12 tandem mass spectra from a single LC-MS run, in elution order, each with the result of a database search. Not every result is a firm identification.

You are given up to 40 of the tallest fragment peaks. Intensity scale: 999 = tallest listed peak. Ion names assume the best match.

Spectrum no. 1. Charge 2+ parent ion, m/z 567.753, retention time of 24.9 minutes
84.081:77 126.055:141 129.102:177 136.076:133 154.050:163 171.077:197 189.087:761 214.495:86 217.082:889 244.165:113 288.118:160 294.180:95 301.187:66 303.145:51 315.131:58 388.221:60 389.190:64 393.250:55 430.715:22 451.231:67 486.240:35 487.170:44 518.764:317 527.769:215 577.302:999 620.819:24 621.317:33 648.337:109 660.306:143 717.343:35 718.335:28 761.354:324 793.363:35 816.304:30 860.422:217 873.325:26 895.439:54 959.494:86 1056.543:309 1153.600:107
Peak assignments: -
Best hit: none found
Several fragments fit a peptide of similar m/z: SEASSSPPVVTSSSHSR (3+), giving b2 (217.082); b3 (288.118); y4 (486.240); y6 (660.306); y7 (761.354); y8 (860.422); y9 (959.494); y10 (1056.543); y11 (1153.600)

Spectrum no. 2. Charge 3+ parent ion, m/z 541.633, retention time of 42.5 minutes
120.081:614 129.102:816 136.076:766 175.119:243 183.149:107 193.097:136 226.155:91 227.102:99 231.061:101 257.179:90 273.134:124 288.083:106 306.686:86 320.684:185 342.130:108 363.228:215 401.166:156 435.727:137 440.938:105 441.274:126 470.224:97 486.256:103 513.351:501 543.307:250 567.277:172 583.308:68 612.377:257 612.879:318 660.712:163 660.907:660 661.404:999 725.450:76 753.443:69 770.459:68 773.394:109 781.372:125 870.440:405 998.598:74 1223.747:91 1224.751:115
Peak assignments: -
Best hit: unidentified

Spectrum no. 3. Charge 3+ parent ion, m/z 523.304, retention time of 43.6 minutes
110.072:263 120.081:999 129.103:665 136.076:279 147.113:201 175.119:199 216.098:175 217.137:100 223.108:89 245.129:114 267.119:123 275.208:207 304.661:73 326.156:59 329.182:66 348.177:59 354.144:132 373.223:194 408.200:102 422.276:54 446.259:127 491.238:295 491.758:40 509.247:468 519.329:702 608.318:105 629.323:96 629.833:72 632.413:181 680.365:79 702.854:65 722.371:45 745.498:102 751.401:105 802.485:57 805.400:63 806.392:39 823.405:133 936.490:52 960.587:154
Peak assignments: -
Best hit: unknown

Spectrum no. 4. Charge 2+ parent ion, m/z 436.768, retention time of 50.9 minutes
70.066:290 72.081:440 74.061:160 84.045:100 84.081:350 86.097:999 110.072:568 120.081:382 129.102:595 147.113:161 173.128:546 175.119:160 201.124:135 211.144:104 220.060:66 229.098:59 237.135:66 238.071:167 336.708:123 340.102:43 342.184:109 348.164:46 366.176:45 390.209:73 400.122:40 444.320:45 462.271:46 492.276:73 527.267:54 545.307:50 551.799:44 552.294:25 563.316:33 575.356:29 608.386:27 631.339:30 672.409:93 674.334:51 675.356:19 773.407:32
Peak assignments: y1 +K (147.113); y4 +LLA (444.320); y5 +M (575.356); y6 +P (672.409); y6++ (336.708); b2 +TV (201.124); y1-H2O (129.102); a1 (74.061); a2 (173.128); PM internal (229.098); PML internal (342.184); P immonium (70.066); V immonium (72.081); K-NH3 immonium (84.081); L/I immonium (86.097)
Best hit: TVPMLLAK (confidence 0.65)

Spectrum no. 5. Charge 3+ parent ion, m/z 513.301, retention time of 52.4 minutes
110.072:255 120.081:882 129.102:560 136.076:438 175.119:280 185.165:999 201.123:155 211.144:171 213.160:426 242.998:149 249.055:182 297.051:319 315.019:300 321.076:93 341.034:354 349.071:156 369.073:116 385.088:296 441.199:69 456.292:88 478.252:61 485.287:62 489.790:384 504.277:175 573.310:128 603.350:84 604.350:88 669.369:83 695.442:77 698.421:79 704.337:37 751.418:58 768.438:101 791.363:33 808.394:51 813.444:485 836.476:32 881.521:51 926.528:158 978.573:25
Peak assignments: -
Best hit: no confident match

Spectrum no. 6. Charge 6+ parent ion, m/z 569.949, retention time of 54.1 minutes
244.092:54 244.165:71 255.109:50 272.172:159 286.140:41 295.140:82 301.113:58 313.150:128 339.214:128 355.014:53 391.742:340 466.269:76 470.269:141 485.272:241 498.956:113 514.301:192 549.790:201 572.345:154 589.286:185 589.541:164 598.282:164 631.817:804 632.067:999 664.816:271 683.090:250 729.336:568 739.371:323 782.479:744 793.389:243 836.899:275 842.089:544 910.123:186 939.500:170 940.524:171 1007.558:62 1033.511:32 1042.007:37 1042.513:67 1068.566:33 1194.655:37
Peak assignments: -
Best hit: not identified

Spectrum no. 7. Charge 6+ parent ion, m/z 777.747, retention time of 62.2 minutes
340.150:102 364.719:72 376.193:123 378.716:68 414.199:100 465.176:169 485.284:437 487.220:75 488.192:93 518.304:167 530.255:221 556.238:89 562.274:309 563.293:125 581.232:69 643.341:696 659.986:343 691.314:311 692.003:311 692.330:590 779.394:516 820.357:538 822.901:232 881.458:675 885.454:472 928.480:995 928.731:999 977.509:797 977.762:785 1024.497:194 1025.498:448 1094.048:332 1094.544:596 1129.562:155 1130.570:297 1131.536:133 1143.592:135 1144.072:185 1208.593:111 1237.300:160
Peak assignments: -
Best hit: no confident match

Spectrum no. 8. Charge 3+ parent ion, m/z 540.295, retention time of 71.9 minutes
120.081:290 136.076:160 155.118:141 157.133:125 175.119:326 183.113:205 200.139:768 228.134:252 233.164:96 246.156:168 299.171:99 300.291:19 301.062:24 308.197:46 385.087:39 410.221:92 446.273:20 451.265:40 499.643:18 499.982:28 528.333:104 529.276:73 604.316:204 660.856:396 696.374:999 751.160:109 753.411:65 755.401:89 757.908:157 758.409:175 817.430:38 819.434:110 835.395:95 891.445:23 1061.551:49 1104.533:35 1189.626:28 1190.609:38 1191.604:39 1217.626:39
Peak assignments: y1 +R (175.119); y3 +YI (451.265); y9++ (604.316); y10++ +L (660.856); y11++ +A (696.374); b2 +NL (228.134); b3 +A (299.171); y6-NH3 (891.445); y8-NH3 (1061.551); a2 (200.139); Y immonium (136.076)
Best hit: NLALEGLRDWYIR (confidence 0.90)
Monoisotopic mass: 1617.8627 Da | Explained intensity: 57%

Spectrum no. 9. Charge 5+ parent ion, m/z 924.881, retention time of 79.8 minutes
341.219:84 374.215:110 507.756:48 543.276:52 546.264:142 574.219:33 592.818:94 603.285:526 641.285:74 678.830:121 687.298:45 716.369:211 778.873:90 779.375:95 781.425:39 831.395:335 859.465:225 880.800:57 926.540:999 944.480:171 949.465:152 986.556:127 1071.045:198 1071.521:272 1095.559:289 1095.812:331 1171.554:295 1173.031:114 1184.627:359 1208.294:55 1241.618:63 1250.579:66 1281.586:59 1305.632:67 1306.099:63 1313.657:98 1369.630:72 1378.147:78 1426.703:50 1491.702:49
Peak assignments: -
Best hit: no peptide assigned
Several fragments fit a peptide of similar m/z: ADLMDRLQAALDNEAGGRPAM[Oxidation]EPGNGSLDLGGDAAGR (4+), giving y4 (374.215); y6 (546.264); y7 (603.285); y8 (716.369); y9 (831.395); y10 (944.480); b12 (1313.657)

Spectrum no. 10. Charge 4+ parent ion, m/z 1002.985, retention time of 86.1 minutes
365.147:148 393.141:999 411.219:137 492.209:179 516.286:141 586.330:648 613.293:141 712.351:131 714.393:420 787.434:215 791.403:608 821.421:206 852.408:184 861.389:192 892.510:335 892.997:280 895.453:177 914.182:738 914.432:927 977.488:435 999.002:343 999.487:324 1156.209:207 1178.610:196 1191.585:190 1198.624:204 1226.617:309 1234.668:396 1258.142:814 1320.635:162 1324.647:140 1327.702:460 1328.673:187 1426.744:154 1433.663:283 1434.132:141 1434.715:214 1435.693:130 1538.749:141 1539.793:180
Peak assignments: -
Best hit: not identified

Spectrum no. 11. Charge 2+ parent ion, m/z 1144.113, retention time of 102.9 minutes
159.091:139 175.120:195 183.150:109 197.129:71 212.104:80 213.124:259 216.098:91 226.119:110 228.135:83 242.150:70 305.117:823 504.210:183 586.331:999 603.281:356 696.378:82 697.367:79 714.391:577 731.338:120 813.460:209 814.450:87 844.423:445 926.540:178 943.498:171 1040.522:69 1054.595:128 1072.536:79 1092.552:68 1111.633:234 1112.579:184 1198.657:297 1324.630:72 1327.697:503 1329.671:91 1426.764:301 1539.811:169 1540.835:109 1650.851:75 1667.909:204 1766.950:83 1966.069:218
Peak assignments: -
Best hit: no peptide assigned

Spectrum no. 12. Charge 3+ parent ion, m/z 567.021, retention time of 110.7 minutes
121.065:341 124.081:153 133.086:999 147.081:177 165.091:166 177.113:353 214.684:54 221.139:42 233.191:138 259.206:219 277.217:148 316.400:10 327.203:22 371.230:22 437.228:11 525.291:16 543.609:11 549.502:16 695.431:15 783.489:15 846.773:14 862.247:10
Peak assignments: -
Best hit: no peptide assigned

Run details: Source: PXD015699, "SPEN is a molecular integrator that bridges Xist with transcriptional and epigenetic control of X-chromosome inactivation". Biological source: Mus musculus. Sample conditions: material: nuclear extract; extract: GFP-trap immunoprecipitate. Protein cleavage by trypsin. For these measurements the instrument was Q Exactive HF-X and fragmentation was done by HCD.